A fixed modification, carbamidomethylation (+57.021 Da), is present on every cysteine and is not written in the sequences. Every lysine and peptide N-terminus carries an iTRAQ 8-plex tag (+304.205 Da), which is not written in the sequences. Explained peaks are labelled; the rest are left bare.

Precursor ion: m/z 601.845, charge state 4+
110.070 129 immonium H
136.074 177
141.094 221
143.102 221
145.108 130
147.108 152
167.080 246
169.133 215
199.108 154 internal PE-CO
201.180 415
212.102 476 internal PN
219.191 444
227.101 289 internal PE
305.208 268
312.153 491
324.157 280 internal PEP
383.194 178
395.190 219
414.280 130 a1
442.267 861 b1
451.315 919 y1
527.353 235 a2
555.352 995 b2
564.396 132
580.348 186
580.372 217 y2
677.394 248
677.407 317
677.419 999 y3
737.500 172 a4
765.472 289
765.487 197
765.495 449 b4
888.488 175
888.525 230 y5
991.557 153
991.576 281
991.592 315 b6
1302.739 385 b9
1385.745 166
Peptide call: HLPLPEPVDTIPNPEK
Assignment confidence: firm, 99%
Not ruled out: -
Formula: C96[13C]14H178N26[15N]2O31
Monoisotopic mass: 2403.3623 Da
Matched intensity: 57%
Bond coverage: 9 of 15
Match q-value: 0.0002
Taxon: Arachis hypogaea
Precursor neutral mass: 2403.351 Da

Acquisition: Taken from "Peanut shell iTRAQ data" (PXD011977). The sample material stems from Arachis hypogaea. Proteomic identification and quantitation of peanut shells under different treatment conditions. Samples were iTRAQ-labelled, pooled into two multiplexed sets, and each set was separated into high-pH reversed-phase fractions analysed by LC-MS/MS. Recorded for this sample: run type: fraction series; material: shell; extract: high-pH reversed-phase peptide fraction; itraq channels: mixed treatment conditions. Protein cleavage by trypsin. The mass spectrometer was TripleTOF 5600.